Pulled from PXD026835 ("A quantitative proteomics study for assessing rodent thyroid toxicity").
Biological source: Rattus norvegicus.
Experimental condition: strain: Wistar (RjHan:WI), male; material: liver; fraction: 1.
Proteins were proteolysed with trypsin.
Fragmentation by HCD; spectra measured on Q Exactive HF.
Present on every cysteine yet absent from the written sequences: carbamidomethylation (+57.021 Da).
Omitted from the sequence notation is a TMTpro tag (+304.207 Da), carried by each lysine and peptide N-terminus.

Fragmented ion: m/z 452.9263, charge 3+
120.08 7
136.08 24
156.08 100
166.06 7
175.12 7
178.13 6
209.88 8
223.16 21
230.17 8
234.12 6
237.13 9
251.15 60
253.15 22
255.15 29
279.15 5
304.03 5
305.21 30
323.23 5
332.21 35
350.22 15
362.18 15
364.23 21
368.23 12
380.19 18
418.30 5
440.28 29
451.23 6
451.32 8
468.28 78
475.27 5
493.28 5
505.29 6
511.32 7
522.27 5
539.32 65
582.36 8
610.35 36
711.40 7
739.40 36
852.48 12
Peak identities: 136.08 [immonium Y], 156.08 [y1], 223.16 [LH-CO internal], 237.13 [y2-H2O], 251.15 [LH internal], 253.15 [y4^2+], 255.15 [y2], 305.21 [whole tag], 350.22 [y3-H2O], 362.18 [ELH-H2O internal], 364.23 [LHL internal], 368.23 [y3], 380.19 [ELH internal], 440.28 [a1], 451.23 [AELH internal], 468.28 [b1], 493.28 [ELHL internal], 505.29 [y4], 511.32 [a2], 539.32 [b2], 582.36 [a3], 610.35 [b3], 711.40 [a4], 739.40 [b4], 852.48 [b5]
Potential peptides:
1. YAAELHLVH: firm
Theoretical neutral mass: 1355.7522 Da
Cleavages seen: 8 of 8
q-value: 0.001
Measured neutral mass: 1355.757 Da